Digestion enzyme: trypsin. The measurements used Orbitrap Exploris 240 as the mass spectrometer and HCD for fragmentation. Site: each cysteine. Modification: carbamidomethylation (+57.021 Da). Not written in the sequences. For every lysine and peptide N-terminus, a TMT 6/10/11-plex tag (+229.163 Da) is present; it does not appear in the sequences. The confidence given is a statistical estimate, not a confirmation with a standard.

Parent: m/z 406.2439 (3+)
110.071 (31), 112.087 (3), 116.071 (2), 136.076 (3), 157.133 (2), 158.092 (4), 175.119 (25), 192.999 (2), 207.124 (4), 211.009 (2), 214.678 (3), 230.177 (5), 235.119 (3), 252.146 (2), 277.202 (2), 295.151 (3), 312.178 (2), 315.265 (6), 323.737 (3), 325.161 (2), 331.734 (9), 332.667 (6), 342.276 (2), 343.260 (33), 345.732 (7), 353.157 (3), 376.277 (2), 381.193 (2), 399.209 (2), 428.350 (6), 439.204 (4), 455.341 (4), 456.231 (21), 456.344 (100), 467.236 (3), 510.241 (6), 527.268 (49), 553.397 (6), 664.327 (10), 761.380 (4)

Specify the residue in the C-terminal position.
Arginine [R].

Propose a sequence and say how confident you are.
LIPHAGSHR
Estimated confidence: highly likely, 90%

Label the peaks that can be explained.
y1 (175.119); y2 (312.178); y3 (399.209); y4 (456.231); y5 (527.268); y6 (664.327); y6 2+ (332.667); y7 (761.380); y7 2+ (381.193); b4 2+ (345.732); y1-NH3 (158.092); y2-NH3 (295.151); y4-NH3 (439.204); y5-NH3 (510.241); internal-PH-CO (207.124); internal-PH (235.119); internal-HAGS (353.157); imm H (110.071); imm R-NH3 (112.087)

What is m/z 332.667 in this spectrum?
m/z 332.667 is identified as y6 2+, representing the last 6 residues (HAGSHR), charge 2+.

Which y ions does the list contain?
y1, y2, y3, y4, y5, y6 and y7.

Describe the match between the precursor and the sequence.
Theory gives m/z 406.2419; the error is then +4.9 ppm.

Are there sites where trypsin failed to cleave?
No.